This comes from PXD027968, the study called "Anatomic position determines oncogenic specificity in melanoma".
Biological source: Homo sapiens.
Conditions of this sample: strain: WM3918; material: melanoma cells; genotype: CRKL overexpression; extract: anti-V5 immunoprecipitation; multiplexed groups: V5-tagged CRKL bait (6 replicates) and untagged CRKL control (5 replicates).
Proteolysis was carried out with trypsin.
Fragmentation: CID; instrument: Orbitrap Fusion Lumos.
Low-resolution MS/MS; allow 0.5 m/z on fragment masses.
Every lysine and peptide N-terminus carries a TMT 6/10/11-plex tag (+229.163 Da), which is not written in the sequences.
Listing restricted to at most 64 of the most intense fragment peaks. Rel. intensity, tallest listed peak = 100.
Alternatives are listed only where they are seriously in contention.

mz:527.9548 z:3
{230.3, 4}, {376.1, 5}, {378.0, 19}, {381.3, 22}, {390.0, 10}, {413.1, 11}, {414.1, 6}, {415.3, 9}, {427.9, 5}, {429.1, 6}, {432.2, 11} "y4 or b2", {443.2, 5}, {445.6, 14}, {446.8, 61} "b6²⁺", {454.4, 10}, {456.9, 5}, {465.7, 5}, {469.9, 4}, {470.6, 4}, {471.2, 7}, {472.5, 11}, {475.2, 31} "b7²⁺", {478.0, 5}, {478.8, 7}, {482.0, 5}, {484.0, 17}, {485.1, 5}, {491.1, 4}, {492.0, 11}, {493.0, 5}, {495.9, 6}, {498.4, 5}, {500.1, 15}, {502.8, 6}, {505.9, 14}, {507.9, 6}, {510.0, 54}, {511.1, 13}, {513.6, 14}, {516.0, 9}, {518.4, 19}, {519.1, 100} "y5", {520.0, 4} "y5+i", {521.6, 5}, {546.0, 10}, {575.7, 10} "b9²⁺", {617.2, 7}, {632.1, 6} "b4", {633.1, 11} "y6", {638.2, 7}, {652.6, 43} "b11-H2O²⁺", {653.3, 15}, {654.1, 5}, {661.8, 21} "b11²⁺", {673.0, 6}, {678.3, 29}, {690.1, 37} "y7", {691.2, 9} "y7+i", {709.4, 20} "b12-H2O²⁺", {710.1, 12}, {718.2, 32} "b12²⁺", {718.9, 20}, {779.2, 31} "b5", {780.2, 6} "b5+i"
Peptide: MAVTFIGNSTAIQ
Estimated confidence: very high, 99%
Alternatives: none in contention
Monoisotopic mass: 1580.8435 Da; Precursor error: -0.6 ppm; Bonds covered: 8 of 12; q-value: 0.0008; Source protein: Tubulin beta chain (TUBB, P07437); Residues: 363-375; Neutral mass: 1580.843 Da; Specificity: one end was not made by the enzyme; Stretches of unproven order: M1-T4, T10-A11